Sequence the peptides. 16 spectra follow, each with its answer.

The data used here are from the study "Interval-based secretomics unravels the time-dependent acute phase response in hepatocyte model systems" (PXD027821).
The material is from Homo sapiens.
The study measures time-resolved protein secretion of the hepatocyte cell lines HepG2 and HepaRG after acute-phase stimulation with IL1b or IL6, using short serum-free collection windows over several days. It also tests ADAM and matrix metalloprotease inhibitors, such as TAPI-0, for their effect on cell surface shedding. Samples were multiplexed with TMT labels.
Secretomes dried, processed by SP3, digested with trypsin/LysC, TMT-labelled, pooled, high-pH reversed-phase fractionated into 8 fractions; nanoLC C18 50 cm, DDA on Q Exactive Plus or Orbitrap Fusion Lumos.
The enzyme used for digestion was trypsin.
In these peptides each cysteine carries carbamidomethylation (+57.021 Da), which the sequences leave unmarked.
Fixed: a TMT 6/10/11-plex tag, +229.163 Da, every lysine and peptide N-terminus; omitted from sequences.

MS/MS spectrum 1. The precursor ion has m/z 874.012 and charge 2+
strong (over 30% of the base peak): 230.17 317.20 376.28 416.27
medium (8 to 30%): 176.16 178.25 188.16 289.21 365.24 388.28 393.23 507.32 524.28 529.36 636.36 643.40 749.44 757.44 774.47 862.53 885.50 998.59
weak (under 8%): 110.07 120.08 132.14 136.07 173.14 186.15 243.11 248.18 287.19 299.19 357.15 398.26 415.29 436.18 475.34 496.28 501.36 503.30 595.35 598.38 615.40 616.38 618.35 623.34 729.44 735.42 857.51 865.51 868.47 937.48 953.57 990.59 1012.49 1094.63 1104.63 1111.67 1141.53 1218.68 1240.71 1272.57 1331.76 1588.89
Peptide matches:
* SVLNNQLLEMK: 99%
PTMs: only the fixed ones; Bond coverage: 10 of 10; Species: Homo sapiens
Assigned peaks: 376.28 [y1] | 507.32 [y2] | 636.36 [y3] | 749.44 [y4] | 862.53 [y5] | 990.59 [y6] | 1104.63 [y7] | 1218.68 [y8] | 1331.76 [y9] | 317.20 [b1] | 416.27 [b2] | 529.36 [b3] | 643.40 [b4] | 757.44 [b5] | 885.50 [b6] | 998.59 [b7] | 1111.67 [b8] | 1240.71 [b9] | 618.35 [y3-H2O] | 398.26 [b2-H2O] | 868.47 [b6-NH3] | 1094.63 [b8-NH3] | 289.21 [a1] | 388.28 [a2] | 501.36 [a3] | 615.40 [a4] | 729.44 [a5] | 857.51 [a6] | 865.51 [prec-NH3++] | 243.11 [internal NQ] | 357.15 [internal NNQ] | 230.17 [whole tag]

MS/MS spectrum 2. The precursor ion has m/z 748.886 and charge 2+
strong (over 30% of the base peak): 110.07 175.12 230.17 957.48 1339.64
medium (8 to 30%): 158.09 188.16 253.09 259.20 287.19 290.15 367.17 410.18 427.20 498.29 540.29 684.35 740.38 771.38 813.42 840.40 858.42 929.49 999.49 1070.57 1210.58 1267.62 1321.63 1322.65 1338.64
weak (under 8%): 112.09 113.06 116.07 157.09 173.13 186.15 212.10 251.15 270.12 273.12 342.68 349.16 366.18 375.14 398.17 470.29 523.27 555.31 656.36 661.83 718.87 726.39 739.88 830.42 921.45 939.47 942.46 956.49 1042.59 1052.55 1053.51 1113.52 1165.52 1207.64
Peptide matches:
* GPNGESSVIHDR: 99%
PTMs: only the fixed ones; Bond coverage: 11 of 11; Species: Homo sapiens
Assigned peaks: 175.12 [y1] | 290.15 [y2] | 427.20 [y3] | 540.29 [y4] | 726.39 [y6] | 813.42 [y7] | 942.46 [y8] | 999.49 [y9] | 1113.52 [y10] | 1210.58 [y11] | 287.19 [b1] | 498.29 [b3] | 555.31 [b4] | 684.35 [b5] | 771.38 [b6] | 858.42 [b7] | 957.48 [b8] | 1070.57 [b9] | 1207.64 [b10] | 1322.65 [b11] | 661.83 [b11++] | 158.09 [y1-NH3] | 273.12 [y2-NH3] | 410.18 [y3-NH3] | 523.27 [y4-NH3] | 840.40 [b7-H2O] | 939.47 [b8-H2O] | 1052.55 [b9-H2O] | 259.20 [a1] | 470.29 [a3] | 656.36 [a5] | 830.42 [a7] | 929.49 [a8] | 739.88 [prec-H2O++] | 740.38 [prec-NH3++] | 212.10 [internal PN] | 251.15 [internal IH] | 253.09 [internal HD] | 366.18 [internal IHD] | 398.17 [internal PNGE] | 110.07 [immonium H] | 112.09 [immonium R-NH3] | 230.17 [whole tag]

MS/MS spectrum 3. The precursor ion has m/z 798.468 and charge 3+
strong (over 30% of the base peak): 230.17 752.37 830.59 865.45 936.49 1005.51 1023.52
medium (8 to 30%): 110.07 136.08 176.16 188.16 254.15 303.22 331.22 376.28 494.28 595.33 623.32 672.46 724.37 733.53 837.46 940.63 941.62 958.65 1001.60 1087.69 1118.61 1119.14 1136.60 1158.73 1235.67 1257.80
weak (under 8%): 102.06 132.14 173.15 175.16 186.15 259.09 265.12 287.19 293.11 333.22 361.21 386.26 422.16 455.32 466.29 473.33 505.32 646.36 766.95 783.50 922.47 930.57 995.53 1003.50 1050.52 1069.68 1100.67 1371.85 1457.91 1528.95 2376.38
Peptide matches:
* TYEEIASLVAEQPKK: 99%
PTMs: only the fixed ones; Bond coverage: 14 of 14; Species: Homo sapiens
Assigned peaks: 376.28 [y1] | 733.53 [y2] | 830.59 [y3] | 958.65 [y4] | 1087.69 [y5] | 1158.73 [y6] | 1257.80 [y7] | 1457.91 [y9] | 1528.95 [y10] | 331.22 [b1] | 494.28 [b2] | 623.32 [b3] | 752.37 [b4] | 865.45 [b5] | 936.49 [b6] | 1023.52 [b7] | 1136.60 [b8] | 1235.67 [b9] | 940.63 [y4-H2O] | 941.62 [y4-NH3] | 1069.68 [y5-H2O] | 1005.51 [b7-H2O] | 303.22 [a1] | 466.29 [a2] | 595.33 [a3] | 724.37 [a4] | 837.46 [a5] | 995.53 [a7] | 259.09 [internal EE] | 265.12 [internal YE-CO] | 293.11 [internal YE] | 422.16 [internal YEE] | 455.32 [internal PK] | 102.06 [immonium E] | 136.08 [immonium Y] | 230.17 [whole tag]

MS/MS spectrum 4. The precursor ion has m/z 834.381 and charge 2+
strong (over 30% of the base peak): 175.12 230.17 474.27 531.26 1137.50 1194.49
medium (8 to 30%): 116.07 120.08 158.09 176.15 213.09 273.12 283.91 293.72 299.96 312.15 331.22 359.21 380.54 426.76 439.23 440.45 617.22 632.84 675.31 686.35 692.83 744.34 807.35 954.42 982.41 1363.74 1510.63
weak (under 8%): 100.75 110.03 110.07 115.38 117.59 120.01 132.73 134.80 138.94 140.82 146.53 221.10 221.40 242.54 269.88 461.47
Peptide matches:
* EGDGSCFPDALDR: 99%
PTMs: only the fixed ones; Bond coverage: 6 of 12; Species: Homo sapiens
Assigned peaks: 175.12 [y1] | 474.27 [y4] | 686.35 [y6] | 1137.50 [y10] | 359.21 [b1] | 531.26 [b3] | 675.31 [b5] | 982.41 [b7] | 1194.49 [b9] | 273.12 [y2-NH3] | 331.22 [a1] | 954.42 [a7] | 213.09 [internal PD] | 120.08 [immonium F] | 230.17 [whole tag]

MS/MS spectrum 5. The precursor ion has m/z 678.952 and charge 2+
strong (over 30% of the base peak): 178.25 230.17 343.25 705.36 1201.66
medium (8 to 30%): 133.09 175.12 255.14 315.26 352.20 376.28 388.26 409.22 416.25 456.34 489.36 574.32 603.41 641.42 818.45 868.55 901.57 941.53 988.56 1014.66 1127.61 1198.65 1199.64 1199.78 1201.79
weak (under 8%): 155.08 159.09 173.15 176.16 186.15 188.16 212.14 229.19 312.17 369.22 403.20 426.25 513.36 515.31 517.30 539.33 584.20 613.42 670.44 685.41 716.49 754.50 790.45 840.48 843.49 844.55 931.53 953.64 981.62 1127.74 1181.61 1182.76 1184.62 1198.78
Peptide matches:
* LIGQLNLK: 99%
PTMs: only the fixed ones; Bond coverage: 7 of 7
Assigned peaks: 376.28 [y1] | 489.36 [y2] | 603.41 [y3] | 716.49 [y4] | 844.55 [y5] | 901.57 [y6] | 1014.66 [y7] | 343.25 [b1] | 456.34 [b2] | 513.36 [b3] | 641.42 [b4] | 754.50 [b5] | 868.55 [b6] | 981.62 [b7] | 315.26 [a1] | 613.42 [a4] | 953.64 [a7] | 670.44 [prec-NH3++] | 230.17 [whole tag]

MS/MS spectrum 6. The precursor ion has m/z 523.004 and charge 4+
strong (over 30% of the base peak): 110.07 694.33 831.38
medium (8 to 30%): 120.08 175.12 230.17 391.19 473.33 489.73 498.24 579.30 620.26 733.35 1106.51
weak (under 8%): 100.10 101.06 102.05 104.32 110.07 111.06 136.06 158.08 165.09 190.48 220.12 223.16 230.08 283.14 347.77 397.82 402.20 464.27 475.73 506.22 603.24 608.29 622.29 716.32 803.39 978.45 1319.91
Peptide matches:
* SFDDHFQHLLNDSER: 99%
PTMs: only the fixed ones; Bond coverage: 12 of 14; Species: Homo sapiens
Assigned peaks: 175.12 [y1] | 391.19 [y3] | 506.22 [y4] | 620.26 [y5] | 733.35 [y6] | 464.27 [b2] | 579.30 [b3] | 694.33 [b4] | 831.38 [b5] | 978.45 [b6] | 489.73 [b6++] | 1106.51 [b7] | 622.29 [b8++] | 603.24 [y5-NH3] | 716.32 [y6-NH3] | 803.39 [a5] | 230.08 [internal ND] | 110.07 [immonium H] | 120.08 [immonium F] | 230.17 [whole tag]

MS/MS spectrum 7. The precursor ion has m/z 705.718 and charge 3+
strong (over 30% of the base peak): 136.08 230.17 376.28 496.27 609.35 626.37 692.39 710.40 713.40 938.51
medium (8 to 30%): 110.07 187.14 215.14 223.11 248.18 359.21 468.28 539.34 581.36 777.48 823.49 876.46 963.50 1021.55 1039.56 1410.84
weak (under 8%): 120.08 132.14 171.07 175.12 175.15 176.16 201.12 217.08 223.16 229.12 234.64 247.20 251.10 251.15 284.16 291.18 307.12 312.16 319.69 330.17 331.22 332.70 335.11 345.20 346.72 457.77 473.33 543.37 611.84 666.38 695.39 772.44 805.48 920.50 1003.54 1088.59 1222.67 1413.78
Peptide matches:
* EHITLDTLSYSSYK: 99%
PTMs: only the fixed ones; Bond coverage: 13 of 13; Species: Homo sapiens
Assigned peaks: 376.28 [y1] | 539.34 [y2] | 626.37 [y3] | 713.40 [y4] | 876.46 [y5] | 963.50 [y6] | 359.21 [b1] | 496.27 [b2] | 609.35 [b3] | 710.40 [b4] | 823.49 [b5] | 938.51 [b6] | 1039.56 [b7] | 695.39 [y4-H2O] | 692.39 [b4-H2O] | 805.48 [b5-H2O] | 920.50 [b6-H2O] | 1021.55 [b7-H2O] | 331.22 [a1] | 468.28 [a2] | 581.36 [a3] | 187.14 [internal IT-CO] | 201.12 [internal LS] | 215.14 [internal IT] | 217.08 [internal DT] | 223.11 [internal SY-CO] | 223.16 [internal HI-CO] | 229.12 [internal LD] | 251.10 [internal SY] | 251.15 [internal HI] | 312.16 [internal TLD-H2O] | 330.17 [internal TLD] | 110.07 [immonium H] | 136.08 [immonium Y] | 230.17 [whole tag]

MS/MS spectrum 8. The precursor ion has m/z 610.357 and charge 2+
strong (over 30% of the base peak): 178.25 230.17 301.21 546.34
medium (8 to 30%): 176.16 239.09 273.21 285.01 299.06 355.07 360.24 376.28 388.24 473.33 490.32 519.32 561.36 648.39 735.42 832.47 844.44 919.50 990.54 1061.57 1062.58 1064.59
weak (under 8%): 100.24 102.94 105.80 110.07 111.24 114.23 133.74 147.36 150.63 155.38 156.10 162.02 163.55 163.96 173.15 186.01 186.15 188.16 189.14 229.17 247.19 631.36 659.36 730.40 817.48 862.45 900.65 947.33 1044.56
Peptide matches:
* ASPSSANK: 99%
PTMs: only the fixed ones; Bond coverage: 7 of 7; Species: Homo sapiens
Assigned peaks: 376.28 [y1] | 490.32 [y2] | 561.36 [y3] | 648.39 [y4] | 735.42 [y5] | 832.47 [y6] | 919.50 [y7] | 301.21 [b1] | 388.24 [b2] | 659.36 [b5] | 730.40 [b6] | 844.44 [b7] | 631.36 [y4-NH3] | 273.21 [a1] | 360.24 [a2] | 230.17 [whole tag]

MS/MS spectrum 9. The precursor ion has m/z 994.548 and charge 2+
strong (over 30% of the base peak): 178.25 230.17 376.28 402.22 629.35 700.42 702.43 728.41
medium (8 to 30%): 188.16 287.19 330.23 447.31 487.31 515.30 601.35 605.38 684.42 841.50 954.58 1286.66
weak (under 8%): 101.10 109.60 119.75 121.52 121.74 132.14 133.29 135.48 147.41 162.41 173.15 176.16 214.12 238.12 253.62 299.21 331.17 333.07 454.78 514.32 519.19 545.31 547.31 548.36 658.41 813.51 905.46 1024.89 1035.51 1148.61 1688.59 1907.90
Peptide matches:
* GDINVLLCGDPGTAK: 99%
PTMs: only the fixed ones; Bond coverage: 12 of 14; Species: Homo sapiens
Assigned peaks: 376.28 [y1] | 447.31 [y2] | 548.36 [y3] | 605.38 [y4] | 702.43 [y5] | 287.19 [b1] | 402.22 [b2] | 515.30 [b3] | 629.35 [b4] | 728.41 [b5] | 841.50 [b6] | 954.58 [b7] | 1286.66 [b10] | 684.42 [y5-H2O] | 487.31 [a3] | 601.35 [a4] | 700.42 [a5] | 813.51 [a6] | 214.12 [internal NV] | 230.17 [whole tag]

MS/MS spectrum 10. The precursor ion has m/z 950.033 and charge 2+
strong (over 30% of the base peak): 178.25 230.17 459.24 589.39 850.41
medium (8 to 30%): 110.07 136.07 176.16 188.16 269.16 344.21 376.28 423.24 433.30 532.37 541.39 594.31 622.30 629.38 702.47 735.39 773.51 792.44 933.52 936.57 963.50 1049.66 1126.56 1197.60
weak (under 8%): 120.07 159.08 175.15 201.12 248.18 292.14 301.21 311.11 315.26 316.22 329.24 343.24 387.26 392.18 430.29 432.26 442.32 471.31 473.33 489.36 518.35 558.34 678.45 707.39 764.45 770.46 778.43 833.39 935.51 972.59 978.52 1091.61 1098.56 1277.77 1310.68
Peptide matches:
* NDYLDIYAIGVGK: 99%
PTMs: only the fixed ones; Bond coverage: 12 of 12; Species: Homo sapiens
Assigned peaks: 376.28 [y1] | 433.30 [y2] | 532.37 [y3] | 589.39 [y4] | 702.47 [y5] | 773.51 [y6] | 387.26 [y6++] | 936.57 [y7] | 1049.66 [y8] | 1277.77 [y10] | 778.43 [y12++] | 344.21 [b1] | 459.24 [b2] | 622.30 [b3] | 735.39 [b4] | 850.41 [b5] | 963.50 [b6] | 1126.56 [b7] | 1197.60 [b8] | 1310.68 [b9] | 833.39 [b5-NH3] | 316.22 [a1] | 594.31 [a3] | 707.39 [a4] | 935.51 [a6] | 1098.56 [a7] | 392.18 [internal DYL] | 230.17 [whole tag]

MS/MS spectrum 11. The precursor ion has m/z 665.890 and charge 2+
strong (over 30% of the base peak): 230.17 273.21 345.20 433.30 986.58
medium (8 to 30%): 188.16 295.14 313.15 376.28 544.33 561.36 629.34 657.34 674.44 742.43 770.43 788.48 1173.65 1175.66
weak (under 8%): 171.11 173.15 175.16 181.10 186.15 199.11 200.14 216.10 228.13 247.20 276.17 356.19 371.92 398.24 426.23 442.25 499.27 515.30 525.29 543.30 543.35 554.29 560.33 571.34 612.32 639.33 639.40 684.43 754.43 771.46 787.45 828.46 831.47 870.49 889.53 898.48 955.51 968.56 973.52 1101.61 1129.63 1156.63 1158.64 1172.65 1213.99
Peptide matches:
* DPTNLQGK: 98%
PTMs: only the fixed ones; Bond coverage: 7 of 7
Assigned peaks: 376.28 [y1] | 433.30 [y2] | 561.36 [y3] | 674.44 [y4] | 788.48 [y5] | 889.53 [y6] | 986.58 [y7] | 345.20 [b1] | 442.25 [b2] | 543.30 [b3] | 657.34 [b4] | 770.43 [b5] | 898.48 [b6] | 955.51 [b7] | 543.35 [y3-H2O] | 544.33 [y3-NH3] | 771.46 [y5-NH3] | 525.29 [b3-H2O] | 639.33 [b4-H2O] | 515.30 [a3] | 629.34 [a4] | 742.43 [a5] | 870.49 [a6] | 171.11 [internal PT-CO] | 181.10 [internal PT-H2O] | 199.11 [internal PT] | 200.14 [internal NL-CO] | 216.10 [internal TN] | 228.13 [internal NL] | 295.14 [internal PTN-H2O] | 313.15 [internal PTN] | 356.19 [internal NLQ] | 426.23 [internal PTNL] | 554.29 [internal PTNLQ] | 230.17 [whole tag]

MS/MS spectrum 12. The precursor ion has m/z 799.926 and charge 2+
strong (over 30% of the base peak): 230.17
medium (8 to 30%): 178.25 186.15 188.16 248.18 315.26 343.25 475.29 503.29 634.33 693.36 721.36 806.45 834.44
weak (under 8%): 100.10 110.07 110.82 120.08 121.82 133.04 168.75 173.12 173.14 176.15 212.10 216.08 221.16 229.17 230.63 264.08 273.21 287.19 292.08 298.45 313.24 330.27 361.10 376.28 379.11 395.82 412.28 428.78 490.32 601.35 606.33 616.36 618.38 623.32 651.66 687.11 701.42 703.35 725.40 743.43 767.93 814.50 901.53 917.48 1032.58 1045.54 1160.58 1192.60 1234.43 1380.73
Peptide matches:
* LCMSLM[Oxidation]QNK: 99%
PTMs: oxidation on M6; Bond coverage: 8 of 8; Species: Homo sapiens
Assigned peaks: 376.28 [y1] | 490.32 [y2] | 618.38 [y3] | 343.25 [b1] | 503.29 [b2] | 634.33 [b3] | 721.36 [b4] | 834.44 [b5] | 601.35 [y3-NH3] | 701.42 [y4-CH4SO] | 814.50 [y5-CH4SO] | 901.53 [y6-CH4SO] | 1032.58 [y7-CH4SO] | 1192.60 [y8-CH4SO] | 703.35 [b4-H2O] | 917.48 [b6-CH4SO] | 1045.54 [b7-CH4SO] | 315.26 [a1] | 475.29 [a2] | 606.33 [a3] | 693.36 [a4] | 806.45 [a5] | 767.93 [prec-CH4SO++] | 361.10 [internal CMS-H2O] | 379.11 [internal CMS] | 230.17 [whole tag]

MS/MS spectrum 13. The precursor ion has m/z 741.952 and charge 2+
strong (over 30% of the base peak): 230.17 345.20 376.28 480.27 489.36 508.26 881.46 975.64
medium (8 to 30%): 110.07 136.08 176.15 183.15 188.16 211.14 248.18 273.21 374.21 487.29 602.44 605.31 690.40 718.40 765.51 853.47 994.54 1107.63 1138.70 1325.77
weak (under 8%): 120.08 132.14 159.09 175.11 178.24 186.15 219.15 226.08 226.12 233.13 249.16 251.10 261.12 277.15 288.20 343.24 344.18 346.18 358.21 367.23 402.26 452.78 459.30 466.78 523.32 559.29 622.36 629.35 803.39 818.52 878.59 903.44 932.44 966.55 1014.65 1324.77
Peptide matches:
* DYPIYLLK: 99%
PTMs: only the fixed ones; Bond coverage: 7 of 7; Species: Homo sapiens
Assigned peaks: 376.28 [y1] | 489.36 [y2] | 602.44 [y3] | 765.51 [y4] | 878.59 [y5] | 975.64 [y6] | 1138.70 [y7] | 345.20 [b1] | 508.26 [b2] | 605.31 [b3] | 718.40 [b4] | 881.46 [b5] | 994.54 [b6] | 1107.63 [b7] | 480.27 [a2] | 690.40 [a4] | 853.47 [a5] | 966.55 [a6] | 211.14 [internal PI] | 233.13 [internal YP-CO] | 249.16 [internal IY-CO] | 261.12 [internal YP] | 277.15 [internal IY] | 374.21 [internal YPI] | 487.29 [internal PIYL] | 136.08 [immonium Y] | 230.17 [whole tag]

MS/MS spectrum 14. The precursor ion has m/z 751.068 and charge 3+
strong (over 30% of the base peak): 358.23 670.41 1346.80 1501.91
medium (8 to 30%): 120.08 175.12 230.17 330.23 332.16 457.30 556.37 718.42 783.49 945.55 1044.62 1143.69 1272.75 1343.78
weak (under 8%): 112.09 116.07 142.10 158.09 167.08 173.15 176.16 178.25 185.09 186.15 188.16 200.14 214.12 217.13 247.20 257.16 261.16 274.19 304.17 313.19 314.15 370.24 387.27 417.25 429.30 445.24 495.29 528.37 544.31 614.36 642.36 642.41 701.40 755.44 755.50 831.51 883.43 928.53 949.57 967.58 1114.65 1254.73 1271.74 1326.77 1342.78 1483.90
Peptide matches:
* QHFIPFQQIAMETYIR: 90%
PTMs: only the fixed ones; Bond coverage: 6 of 15; Species: Homo sapiens
Assigned peaks: 175.12 [y1] | 883.43 [y7] | 358.23 [b1] | 495.29 [b2] | 642.36 [b3] | 755.44 [b4] | 158.09 [y1-NH3] | 330.23 [a1] | 614.36 [a3] | 112.09 [immonium R-NH3] | 120.08 [immonium F] | 230.17 [whole tag]

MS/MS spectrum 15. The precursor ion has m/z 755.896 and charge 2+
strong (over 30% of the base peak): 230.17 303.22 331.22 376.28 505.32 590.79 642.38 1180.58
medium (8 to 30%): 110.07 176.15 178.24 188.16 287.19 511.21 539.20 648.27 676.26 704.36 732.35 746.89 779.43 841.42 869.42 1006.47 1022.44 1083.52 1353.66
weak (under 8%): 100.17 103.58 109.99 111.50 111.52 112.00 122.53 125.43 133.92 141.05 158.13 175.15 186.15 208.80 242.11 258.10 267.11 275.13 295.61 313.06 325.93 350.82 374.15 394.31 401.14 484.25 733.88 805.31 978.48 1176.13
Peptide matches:
* TPGSCHHEK: 99%
PTMs: only the fixed ones; Bond coverage: 6 of 8; Species: Homo sapiens
Assigned peaks: 376.28 [y1] | 505.32 [y2] | 642.38 [y3] | 779.43 [y4] | 1083.52 [y7] | 1180.58 [y8] | 590.79 [y8++] | 331.22 [b1] | 732.35 [b5] | 869.42 [b6] | 1006.47 [b7] | 303.22 [a1] | 704.36 [a5] | 841.42 [a6] | 978.48 [a7] | 746.89 [prec-H2O++] | 242.11 [internal PGS] | 267.11 [internal HE] | 275.13 [internal HH] | 539.20 [internal PGSCH] | 676.26 [internal PGSCHH] | 230.17 [whole tag]

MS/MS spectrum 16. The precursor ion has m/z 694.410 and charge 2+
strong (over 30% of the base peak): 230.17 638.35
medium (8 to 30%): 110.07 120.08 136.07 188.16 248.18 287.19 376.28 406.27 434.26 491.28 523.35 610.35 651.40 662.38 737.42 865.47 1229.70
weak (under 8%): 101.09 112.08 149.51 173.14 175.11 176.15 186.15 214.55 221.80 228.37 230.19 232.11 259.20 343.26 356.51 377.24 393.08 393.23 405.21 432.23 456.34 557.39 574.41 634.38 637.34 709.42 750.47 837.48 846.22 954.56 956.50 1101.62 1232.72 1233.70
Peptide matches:
* GFGFVQFK: 99%
PTMs: only the fixed ones; Bond coverage: 7 of 7; Species: Homo sapiens
Assigned peaks: 376.28 [y1] | 523.35 [y2] | 651.40 [y3] | 750.47 [y4] | 954.56 [y6] | 1101.62 [y7] | 287.19 [b1] | 434.26 [b2] | 491.28 [b3] | 638.35 [b4] | 737.42 [b5] | 865.47 [b6] | 634.38 [y3-NH3] | 259.20 [a1] | 406.27 [a2] | 610.35 [a4] | 709.42 [a5] | 837.48 [a6] | 120.08 [immonium F] | 230.17 [whole tag]